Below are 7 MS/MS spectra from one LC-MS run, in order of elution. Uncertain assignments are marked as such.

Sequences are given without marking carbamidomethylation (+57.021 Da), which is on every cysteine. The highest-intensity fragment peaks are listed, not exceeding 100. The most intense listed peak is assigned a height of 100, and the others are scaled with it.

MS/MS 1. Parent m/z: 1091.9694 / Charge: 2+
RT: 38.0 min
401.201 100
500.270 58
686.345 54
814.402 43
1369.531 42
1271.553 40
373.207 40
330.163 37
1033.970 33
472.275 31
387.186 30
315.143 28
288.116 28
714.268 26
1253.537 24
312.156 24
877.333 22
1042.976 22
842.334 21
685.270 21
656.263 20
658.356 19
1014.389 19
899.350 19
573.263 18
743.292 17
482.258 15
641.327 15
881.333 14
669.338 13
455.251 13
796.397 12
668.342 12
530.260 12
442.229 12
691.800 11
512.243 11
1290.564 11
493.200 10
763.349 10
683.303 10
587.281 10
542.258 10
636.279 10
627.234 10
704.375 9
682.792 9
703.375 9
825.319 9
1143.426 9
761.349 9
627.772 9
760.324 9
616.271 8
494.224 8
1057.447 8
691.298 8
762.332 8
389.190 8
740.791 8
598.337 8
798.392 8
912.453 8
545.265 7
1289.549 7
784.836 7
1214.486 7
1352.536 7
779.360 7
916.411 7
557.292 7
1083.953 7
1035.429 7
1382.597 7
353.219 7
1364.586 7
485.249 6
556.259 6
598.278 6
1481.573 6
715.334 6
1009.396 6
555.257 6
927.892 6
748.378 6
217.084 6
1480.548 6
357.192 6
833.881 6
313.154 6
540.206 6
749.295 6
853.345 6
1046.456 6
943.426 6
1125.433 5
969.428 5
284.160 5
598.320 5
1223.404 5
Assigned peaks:
- y(3) +PEK, 373.207
- y(4) +S[Phospho], 540.206
- y(5) +S, 627.234
- y(6) +S, 714.268
- y(7) +Y, 877.333
- y(8) +H, 1014.389
- y(9) +E, 1143.426
- y(11) +PE, 1369.531
- y(11)(2+), 685.270
- y(12)(2+) +Q, 749.295
- y(13)(2+) +W, 842.334
- y(17)(2+), 1035.429
- b(3) +LSE, 330.163
- b(4) +A, 401.201
- b(5) +V, 500.270
- b(6) +W, 686.345
- b(7) +Q, 814.402
- y(4)-H3PO4, 442.229
- y(7)-H3PO4, 779.360
- y(8)-H3PO4, 916.411
- y(9)-H2O, 1125.433
- y(11)-H3PO4, 1271.553
- y(11)-H3PO4(2+), 636.279
- y(12)-NH3, 1480.548
- y(12)-NH3(2+), 740.791
- b(3)-H2O, 312.156
- b(5)-H2O, 482.258
- b(6)-H2O, 668.342
- b(7)-H2O, 796.397
- a(5), 472.275
- a(6), 658.356
- p-H3PO4(2+), 1042.976
- int. SEA, 288.116
- int. WQ, 315.143
- int. AVW, 357.192
- int. SEAV, 387.186
- int. AVWQ, 485.249
- int. PEEH, 493.200
- int. PEEHY, 656.263
- int. PEEHYS, 743.292
ID: LSEAVWQPEEHYSSS[Phospho]PEK
How sure: highly likely

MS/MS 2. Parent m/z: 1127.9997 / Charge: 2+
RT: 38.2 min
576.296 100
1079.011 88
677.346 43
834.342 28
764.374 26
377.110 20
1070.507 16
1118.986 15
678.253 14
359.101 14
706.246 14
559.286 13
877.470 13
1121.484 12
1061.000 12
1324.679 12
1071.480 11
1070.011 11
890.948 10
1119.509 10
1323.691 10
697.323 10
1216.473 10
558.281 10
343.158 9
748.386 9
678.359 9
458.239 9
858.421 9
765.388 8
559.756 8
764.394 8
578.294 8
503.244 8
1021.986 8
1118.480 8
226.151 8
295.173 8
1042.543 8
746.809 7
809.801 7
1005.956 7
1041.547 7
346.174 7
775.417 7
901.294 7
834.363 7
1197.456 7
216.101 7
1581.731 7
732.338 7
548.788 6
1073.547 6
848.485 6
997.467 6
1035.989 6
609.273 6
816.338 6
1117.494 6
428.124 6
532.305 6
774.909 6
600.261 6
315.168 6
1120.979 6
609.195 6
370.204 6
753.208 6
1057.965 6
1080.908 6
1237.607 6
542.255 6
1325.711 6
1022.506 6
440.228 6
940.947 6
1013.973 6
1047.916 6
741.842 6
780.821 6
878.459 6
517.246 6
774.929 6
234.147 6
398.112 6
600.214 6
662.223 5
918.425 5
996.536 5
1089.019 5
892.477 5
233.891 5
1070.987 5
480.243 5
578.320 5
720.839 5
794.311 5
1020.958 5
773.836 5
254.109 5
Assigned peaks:
- y(2) +SK, 234.147
- y(6), 576.296
- y(7) +T, 677.346
- y(8) +S, 764.374
- y(9) +L, 877.470
- y(13), 1323.691
- y(15)(2+) +PK, 774.909
- y(16)(2+) +S[Phospho], 858.421
- y(19)(2+) +TCY, 1070.507
- b(3) +DTC, 377.110
- y(6)-H2O, 558.281
- y(10)-H2O, 1022.506
- y(17)-H3PO4(2+), 890.948
- b(3)-H2O, 359.101
- b(5)-H3PO4, 609.195
- b(6)-H3PO4, 706.246
- b(7)-H3PO4, 834.342
- b(10)-H3PO4, 1117.494
- b(10)-H2O, 1197.456
- b(12)-H3PO4(2+), 697.323
- b(13)-H2O(2+), 780.821
- b(14)-H3PO4, 1581.731
- b(19)-H3PO4(2+), 1005.956
- p-H3PO4(2+), 1079.011
- p-H2O(2+), 1118.986
- p-NH3(2+), 1119.509
- int. YS[Phospho]P, 428.124
- y(15)(2+) iso1, 775.417
ID: DTCYS[Phospho]PKPSVYLSTPSSASK
How sure: almost certain

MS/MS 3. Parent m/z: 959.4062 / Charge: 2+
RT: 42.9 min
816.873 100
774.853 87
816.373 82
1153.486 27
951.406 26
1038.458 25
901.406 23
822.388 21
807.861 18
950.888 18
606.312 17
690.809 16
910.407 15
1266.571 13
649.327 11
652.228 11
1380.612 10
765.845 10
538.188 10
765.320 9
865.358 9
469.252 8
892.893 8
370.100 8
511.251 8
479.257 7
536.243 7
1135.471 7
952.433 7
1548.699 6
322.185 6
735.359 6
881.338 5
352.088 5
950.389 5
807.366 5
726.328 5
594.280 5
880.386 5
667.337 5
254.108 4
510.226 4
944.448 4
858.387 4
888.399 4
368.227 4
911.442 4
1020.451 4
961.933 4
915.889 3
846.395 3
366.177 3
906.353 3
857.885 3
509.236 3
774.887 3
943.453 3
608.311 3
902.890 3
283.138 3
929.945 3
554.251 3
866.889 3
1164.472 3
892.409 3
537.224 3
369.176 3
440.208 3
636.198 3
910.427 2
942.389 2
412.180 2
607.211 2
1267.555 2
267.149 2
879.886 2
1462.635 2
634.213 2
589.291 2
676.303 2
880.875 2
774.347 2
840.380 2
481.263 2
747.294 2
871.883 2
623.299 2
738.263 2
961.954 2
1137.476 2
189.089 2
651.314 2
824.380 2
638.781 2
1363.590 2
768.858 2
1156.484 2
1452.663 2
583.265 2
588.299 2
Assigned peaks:
- y(2) +FR, 322.185
- y(3) +F, 469.252
- y(4) +H, 606.312
- y(5) +E, 735.359
- y(6) +S, 822.388
- y(8) +SE, 1038.458
- y(9) +D, 1153.486
- y(10) +L, 1266.571
- y(11) +N, 1380.612
- y(11)(2+), 690.809
- y(12)(2+) +A, 726.328
- y(13) +P, 1548.699
- y(13)(2+), 774.853
- y(14)(2+) +T[Phospho], 865.358
- y(15)(2+) +T, 915.889
- b(2) +ST, 189.089
- b(3) +T[Phospho], 370.100
- b(5) +PA, 538.188
- b(6) +N, 652.228
- b(7) +L, 765.320
- y(4)-H2O, 588.299
- y(4)-NH3, 589.291
- y(8)-H2O, 1020.451
- y(9)-H2O, 1135.471
- y(11)-NH3, 1363.590
- y(13)-H2O(2+), 765.845
- y(14)-H3PO4(2+), 816.373
- y(15)-H3PO4(2+), 866.889
- b(3)-H2O, 352.088
- b(4)-H3PO4, 369.176
- b(5)-H3PO4, 440.208
- b(6)-H3PO4, 554.251
- b(6)-H2O, 634.213
- b(7)-H3PO4, 667.337
- p-H3PO4(2+), 910.407
- p-H2O(2+), 950.389
- p-NH3(2+), 950.888
- int. PAN, 283.138
- int. PANLD, 511.251
- y(14)-H3PO4(2+) iso1, 816.873
ID: STT[Phospho]PANLDSESEHFFR
How sure: almost certain

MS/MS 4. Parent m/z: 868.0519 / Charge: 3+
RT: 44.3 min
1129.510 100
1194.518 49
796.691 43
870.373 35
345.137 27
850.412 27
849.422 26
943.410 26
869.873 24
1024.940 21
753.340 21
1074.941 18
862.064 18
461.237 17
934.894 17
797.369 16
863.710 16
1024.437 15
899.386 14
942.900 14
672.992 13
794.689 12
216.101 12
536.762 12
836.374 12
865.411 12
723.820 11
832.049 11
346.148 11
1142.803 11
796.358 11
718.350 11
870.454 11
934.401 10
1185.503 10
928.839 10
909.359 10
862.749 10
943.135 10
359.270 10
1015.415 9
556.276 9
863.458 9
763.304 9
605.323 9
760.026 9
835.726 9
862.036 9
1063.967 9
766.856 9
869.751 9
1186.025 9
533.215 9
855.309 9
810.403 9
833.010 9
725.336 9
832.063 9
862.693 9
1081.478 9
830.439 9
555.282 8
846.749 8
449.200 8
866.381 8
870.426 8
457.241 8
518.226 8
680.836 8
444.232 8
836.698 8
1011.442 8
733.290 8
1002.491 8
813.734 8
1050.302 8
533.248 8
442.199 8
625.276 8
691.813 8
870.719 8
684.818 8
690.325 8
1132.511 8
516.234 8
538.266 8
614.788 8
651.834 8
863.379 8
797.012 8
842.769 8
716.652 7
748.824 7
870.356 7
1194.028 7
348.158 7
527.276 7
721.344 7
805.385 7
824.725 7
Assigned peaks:
- y(16)(2+), 899.386
- y(17)(2+) +S, 942.900
- y(18)(2+) +Y, 1024.437
- y(20)(2+) +PI, 1129.510
- y(20)(3+), 753.340
- y(21)(2+) +E, 1194.028
- y(21)(3+), 796.358
- b(2) +SQ, 216.101
- b(3) +E, 345.137
- b(4) +P, 442.199
- b(5) +I, 555.282
- b(6) +Y, 718.350
- b(7) +S, 805.385
- b(8) +E, 934.401
- y(16)-H3PO4(2+), 850.412
- y(21)-NH3(2+), 1185.503
- p-H2O(3+), 862.064
- int. PIYS, 461.237
- int. PLDMV, 556.276
- y(17)(2+) iso1, 943.410
- y(18)(2+) iso1, 1024.940
ID: SQEPIYSEEASGPRS[Phospho]PLDMVSSR
How sure: about even
Alternatives: SQEPIYSEEASGPRSPLDMVS[Phospho]SR - less likely; SQEPIYSEEASGPRSPLDMVSS[Phospho]R - less likely; SQEPIYSEEAS[Phospho]GPRSPLDMVSSR - less likely

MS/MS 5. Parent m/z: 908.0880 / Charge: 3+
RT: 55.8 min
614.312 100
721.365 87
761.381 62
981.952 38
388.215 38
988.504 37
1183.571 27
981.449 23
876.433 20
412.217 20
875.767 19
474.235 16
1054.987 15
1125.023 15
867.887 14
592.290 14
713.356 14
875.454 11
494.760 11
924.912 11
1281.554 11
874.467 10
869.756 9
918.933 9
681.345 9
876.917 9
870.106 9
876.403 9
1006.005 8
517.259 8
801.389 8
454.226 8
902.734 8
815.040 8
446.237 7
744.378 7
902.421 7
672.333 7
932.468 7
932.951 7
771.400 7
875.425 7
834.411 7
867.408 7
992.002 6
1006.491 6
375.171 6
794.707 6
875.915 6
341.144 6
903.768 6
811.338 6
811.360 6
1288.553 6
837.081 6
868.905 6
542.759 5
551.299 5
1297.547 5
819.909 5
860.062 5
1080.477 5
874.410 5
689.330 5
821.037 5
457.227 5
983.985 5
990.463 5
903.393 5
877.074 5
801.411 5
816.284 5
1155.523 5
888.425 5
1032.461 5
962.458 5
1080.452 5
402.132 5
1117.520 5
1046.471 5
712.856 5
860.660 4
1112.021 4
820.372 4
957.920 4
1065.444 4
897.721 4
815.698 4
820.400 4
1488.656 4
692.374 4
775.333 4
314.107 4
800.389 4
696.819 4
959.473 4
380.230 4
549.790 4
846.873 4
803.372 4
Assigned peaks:
- y(4), 388.215
- y(5) +E, 517.259
- y(6) +P, 614.312
- y(7) +F, 761.381
- y(8) +L, 874.467
- y(9) +N, 988.504
- y(9)(2+), 494.760
- y(10)(2+) +L, 551.299
- y(13)(2+) +PEN, 721.365
- y(19)(2+), 990.463
- y(22)(2+) +PTA, 1125.023
- b(5), 474.235
- b(7) +PT, 672.333
- b(9) +AG, 800.389
- b(14), 1281.554
- y(13)-NH3(2+), 712.856
- y(16)-NH3(2+), 834.411
- y(19)-H2O(2+), 981.449
- y(19)-NH3(2+), 981.952
- b(14)-H3PO4, 1183.571
- p-H3PO4(3+), 875.425
- p-NH3(3+), 902.421
- int. PEN, 341.144
- int. VGSM, 375.171
- int. PENL, 454.226
- p-H3PO4(3+) iso1, 875.767
ID: VVGSMPTAGS[Phospho]AGSVPENLNLFPEPGSK
How sure: about even
Alternatives: VVGSMPTAGSAGS[Phospho]VPENLNLFPEPGSK - less likely

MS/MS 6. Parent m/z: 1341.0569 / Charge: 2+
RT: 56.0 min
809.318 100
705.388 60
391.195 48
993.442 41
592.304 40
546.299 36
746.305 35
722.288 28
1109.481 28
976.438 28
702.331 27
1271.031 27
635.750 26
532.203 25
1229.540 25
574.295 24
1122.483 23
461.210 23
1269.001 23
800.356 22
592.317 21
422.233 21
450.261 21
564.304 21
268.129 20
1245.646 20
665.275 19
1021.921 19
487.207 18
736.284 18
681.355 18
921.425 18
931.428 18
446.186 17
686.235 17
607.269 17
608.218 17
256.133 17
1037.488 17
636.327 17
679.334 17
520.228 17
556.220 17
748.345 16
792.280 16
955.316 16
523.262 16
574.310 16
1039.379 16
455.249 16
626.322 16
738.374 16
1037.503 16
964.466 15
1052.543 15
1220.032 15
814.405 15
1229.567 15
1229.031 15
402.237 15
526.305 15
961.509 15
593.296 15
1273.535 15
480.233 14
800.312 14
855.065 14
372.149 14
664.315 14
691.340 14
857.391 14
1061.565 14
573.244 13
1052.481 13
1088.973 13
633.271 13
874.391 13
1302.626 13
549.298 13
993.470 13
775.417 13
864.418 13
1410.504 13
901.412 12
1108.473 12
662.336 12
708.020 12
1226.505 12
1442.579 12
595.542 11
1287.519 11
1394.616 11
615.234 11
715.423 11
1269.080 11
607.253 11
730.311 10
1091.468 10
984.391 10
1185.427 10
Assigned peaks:
- y(3) +SER, 391.195
- y(4) +E, 520.228
- y(5) +S, 607.269
- y(6) +D, 722.288
- y(7) +S, 809.318
- y(9) +AL, 993.442
- y(10) +D, 1108.473
- y(22)(2+), 1269.001
- y(7)-NH3, 792.280
- y(9)-NH3, 976.438
- y(10)-NH3, 1091.468
- y(22)-H3PO4(2+), 1220.032
- b(7)-H3PO4, 592.304
- b(8)-H3PO4, 705.388
ID: GSPPAS[Phospho]ILSEDEFYDALSDSESER
How sure: about even
Alternatives: GSPPASILS[Phospho]EDEFYDALSDSESER - less likely; GS[Phospho]PPASILSEDEFYDALSDSESER - less likely

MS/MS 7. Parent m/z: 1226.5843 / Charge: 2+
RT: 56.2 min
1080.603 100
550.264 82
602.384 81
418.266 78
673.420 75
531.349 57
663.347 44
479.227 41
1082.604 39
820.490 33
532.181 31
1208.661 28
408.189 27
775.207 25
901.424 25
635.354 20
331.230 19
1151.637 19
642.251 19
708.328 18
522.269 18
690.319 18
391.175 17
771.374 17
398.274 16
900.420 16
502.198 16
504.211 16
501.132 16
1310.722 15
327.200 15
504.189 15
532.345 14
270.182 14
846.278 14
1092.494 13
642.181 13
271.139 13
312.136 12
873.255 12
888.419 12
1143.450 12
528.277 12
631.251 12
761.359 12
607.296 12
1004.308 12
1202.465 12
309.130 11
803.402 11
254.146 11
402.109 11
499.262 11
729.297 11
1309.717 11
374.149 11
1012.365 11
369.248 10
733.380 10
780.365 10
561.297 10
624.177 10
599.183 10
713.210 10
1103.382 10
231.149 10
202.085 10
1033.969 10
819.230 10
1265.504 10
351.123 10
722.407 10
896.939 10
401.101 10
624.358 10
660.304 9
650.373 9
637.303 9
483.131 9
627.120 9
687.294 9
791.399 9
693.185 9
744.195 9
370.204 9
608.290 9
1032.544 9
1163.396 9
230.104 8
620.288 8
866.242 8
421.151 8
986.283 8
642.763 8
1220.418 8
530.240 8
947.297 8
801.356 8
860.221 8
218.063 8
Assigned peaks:
- y(3) +ALK, 331.230
- y(4) +S, 418.266
- y(5) +I, 531.349
- y(6) +A, 602.384
- y(7) +A, 673.420
- y(8) +F, 820.490
- y(10) +PY, 1080.603
- y(11) +A, 1151.637
- y(12) +G, 1208.661
- y(13) +T, 1309.717
- b(3) +IGV, 270.182
- b(4) +V, 369.248
- b(8), 771.374
- b(9) +E, 900.420
- b(10) +Y[Phospho], 1143.450
- int. VGGC, 374.149
- int. PYF, 408.189
- int. APYF, 479.227
- int. QEY[Phospho], 501.132
- int. PYFAA, 550.264
- int. PYFAAI, 663.347
- y(13) iso1, 1310.722
ID: IGVVGGCQEY[Phospho]TGAPYFAAISALK
How sure: highly likely
Alternatives: IGVVGGCQEYT[Phospho]GAPYFAAISALK - less likely

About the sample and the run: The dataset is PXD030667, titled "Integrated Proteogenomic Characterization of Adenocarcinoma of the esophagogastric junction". Taxon: Homo sapiens. enzyme=trypsin. Measurements were performed with autoflex as the instrument.